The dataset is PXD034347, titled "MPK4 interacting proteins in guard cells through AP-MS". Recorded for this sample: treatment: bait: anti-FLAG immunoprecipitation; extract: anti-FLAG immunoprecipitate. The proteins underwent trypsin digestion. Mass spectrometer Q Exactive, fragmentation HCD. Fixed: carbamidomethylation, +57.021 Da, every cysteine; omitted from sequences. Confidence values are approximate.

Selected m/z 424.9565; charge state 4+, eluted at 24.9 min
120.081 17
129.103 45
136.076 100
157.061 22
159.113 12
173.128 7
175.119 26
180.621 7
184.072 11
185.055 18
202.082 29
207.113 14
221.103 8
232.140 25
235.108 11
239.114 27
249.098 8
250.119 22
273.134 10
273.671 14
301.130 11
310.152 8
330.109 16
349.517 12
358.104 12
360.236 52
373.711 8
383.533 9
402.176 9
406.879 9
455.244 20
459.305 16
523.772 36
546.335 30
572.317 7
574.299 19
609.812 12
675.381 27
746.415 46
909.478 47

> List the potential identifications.
SNNYATHYAESVKGR
Reliability: 99%

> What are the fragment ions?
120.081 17 none
129.103 45 none
136.076 100 immonium Y
157.061 22 none
159.113 12 none
173.128 7 none
175.119 26 y(1)
180.621 7 y(3)^2
184.072 11 b(2)-H2O
185.055 18 b(2)-NH3
202.082 29 b(2)
207.113 14 int(YA-CO)
221.103 8 int(TH-H2O)
232.140 25 y(2)
235.108 11 int(YA)
239.114 27 int(TH)
249.098 8 none
250.119 22 none
273.134 10 int(HY-CO)
273.671 14 y(5)^2
301.130 11 int(HY)
310.152 8 int(ATH)
330.109 16 none
349.517 12 y(9)^3
358.104 12 none
360.236 52 y(3)
373.711 8 y(7)^2
383.533 9 none
402.176 9 int(THY)
406.879 9 y(11)^3
455.244 20 y(8)^2
459.305 16 y(4)
523.772 36 y(9)^2
546.335 30 y(5)
572.317 7 none
574.299 19 y(10)^2
609.812 12 y(11)^2
675.381 27 y(6)
746.415 46 y(7)
909.478 47 y(8)

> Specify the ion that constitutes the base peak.
That peak, m/z 136.076, is immonium Y: the immonium ion of tyrosine.

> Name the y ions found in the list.
y1, y2, y3, y4, y5, y6, y7, y8, y9, y10 and y11.

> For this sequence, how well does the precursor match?
Error +0.2 ppm vs. calculated m/z 424.9564.